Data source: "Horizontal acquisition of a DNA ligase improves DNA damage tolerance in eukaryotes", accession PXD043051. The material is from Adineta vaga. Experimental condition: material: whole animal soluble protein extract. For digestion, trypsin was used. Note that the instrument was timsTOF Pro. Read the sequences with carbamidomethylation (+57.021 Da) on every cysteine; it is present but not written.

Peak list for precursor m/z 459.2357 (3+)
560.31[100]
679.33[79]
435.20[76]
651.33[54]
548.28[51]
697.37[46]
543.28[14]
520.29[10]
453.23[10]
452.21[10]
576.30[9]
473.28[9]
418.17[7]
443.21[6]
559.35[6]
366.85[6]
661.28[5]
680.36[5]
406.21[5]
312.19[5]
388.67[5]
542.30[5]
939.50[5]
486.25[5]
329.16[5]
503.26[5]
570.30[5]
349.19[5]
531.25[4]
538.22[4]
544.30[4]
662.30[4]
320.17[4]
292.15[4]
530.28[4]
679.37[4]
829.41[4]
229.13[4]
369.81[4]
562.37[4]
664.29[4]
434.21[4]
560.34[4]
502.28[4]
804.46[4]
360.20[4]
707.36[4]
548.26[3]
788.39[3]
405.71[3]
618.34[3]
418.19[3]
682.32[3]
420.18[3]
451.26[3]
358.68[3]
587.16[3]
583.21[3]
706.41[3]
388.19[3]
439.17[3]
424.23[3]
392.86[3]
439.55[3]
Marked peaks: y3 +NAR = 360.20; y4 +I = 473.28; y5 +S = 560.31; y6 +H = 697.37; y6^2+ = 349.19; b2 +RY = 320.17; b3 +D = 435.20; b4 +L = 548.28; b5 +M = 679.33; b7^2+ +HS = 452.21; y2-NH3 = 229.13; y5-H2O = 542.30; y6-H2O = 679.37; y7-H2O^2+ = 405.71; b3-NH3 = 418.17; b4-H2O = 530.28; b4-NH3 = 531.25; b5-NH3 = 662.30; a4 = 520.29; a5 = 651.33; prec-H2O^3+ = 453.23
Proposed sequence: RYDLMHSINAR [0.99]
Precursor error: +1.9 ppm | Matched intensity: 72% | Backbone bonds with an ion: 7 of 10 | Order not fixed by the main ion series: R1-Y2, N9-R11